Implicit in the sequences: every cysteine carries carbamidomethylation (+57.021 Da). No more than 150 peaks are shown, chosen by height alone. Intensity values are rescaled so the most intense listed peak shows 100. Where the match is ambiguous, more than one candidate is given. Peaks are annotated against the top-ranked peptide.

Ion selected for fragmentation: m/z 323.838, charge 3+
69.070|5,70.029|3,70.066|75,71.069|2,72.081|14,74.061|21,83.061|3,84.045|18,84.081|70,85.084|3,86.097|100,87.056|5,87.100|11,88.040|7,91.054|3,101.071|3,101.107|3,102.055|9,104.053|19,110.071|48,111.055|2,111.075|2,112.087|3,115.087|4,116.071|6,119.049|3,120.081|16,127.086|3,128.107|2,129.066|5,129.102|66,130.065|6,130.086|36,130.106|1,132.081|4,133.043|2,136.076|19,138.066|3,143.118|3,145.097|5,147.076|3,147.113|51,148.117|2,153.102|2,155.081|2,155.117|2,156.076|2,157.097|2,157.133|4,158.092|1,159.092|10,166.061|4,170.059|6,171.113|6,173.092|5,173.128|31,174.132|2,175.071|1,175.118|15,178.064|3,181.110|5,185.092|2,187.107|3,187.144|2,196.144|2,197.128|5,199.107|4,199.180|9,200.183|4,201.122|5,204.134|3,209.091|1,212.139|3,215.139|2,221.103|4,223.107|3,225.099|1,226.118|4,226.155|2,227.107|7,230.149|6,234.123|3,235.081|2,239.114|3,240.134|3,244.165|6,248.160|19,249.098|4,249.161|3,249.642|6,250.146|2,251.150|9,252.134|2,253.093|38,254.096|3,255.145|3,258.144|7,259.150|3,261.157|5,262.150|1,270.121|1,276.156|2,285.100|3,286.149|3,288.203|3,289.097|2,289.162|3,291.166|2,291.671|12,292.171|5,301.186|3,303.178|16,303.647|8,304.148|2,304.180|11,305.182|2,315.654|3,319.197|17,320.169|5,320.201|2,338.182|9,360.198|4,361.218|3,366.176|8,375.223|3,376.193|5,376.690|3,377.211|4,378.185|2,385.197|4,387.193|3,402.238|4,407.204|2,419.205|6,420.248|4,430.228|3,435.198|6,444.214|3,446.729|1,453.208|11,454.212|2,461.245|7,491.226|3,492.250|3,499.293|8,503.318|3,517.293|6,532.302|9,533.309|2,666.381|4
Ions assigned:
| m/z | ion |
|---|---|
| 70.066 | immonium P |
| 71.069 | immonium P iso1 |
| 74.061 | y1++ |
| 84.081 | immonium K-NH3 |
| 85.084 | immonium K-NH3 iso1 |
| 86.097 | immonium L/I |
| 87.100 | immonium L/I iso1 |
| 88.040 | immonium D |
| 101.107 | immonium K |
| 110.071 | immonium H |
| 111.075 | immonium H iso1 |
| 116.071 | y2-NH3++ |
| 129.102 | y1-H2O |
| 130.086 | y1-NH3 |
| 130.106 | y1-H2O iso1 |
| 145.097 | internal TA-CO |
| 147.113 | y1 |
| 148.117 | y1 iso1 |
| 155.081 | internal TA-H2O |
| 171.113 | internal PT-CO |
| 173.092 | internal TA |
| 173.128 | a2 |
| 174.132 | a2 iso1 |
| 199.107 | internal PT |
| 201.122 | b2 |
| 225.099 | internal HD-CO |
| 227.107 | b4++ |
| 230.149 | y2-H2O |
| 248.160 | y2 |
| 249.161 | y2 iso1 |
| 251.150 | internal LH |
| 253.093 | internal HD |
| 254.096 | internal HD iso1 |
| 259.150 | y5++ |
| 301.186 | y3-H2O |
| 319.197 | y3 |
| 320.169 | b3-H2O |
| 320.201 | y3 iso1 |
| 338.182 | b3 |
| 366.176 | internal LHD |
| 376.193 | y7-H2O++ |
| 385.197 | y7++ |
| 402.238 | y4-H2O |
| 420.248 | y4 |
| 435.198 | b4-H2O |
| 453.208 | b4 |
| 454.212 | b4 iso1 |
| 499.293 | y5-H2O |
| 517.293 | y5 |
Ranked matches:
* SLHDPTATK (99%)
PTMs: none; Chemical formula: C41H68N12O15; Explained intensity: 62%; Bonds covered: 7 of 8; Protein: APMAP (MEDL_41583, A0A8S3T417); Residues: 364-372; Order not fixed by the main ion series: S1-L2

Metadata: Sample origin: Mytilus edulis. Recorded for this sample: material: digestive gland mitochondria; extract: phosphoprotein enrichment; treatment: hypoxia-reoxygenation (10 min anoxia, 15 min reoxygenation). Peptides were generated by digestion with trypsin. Acquired on Q Exactive.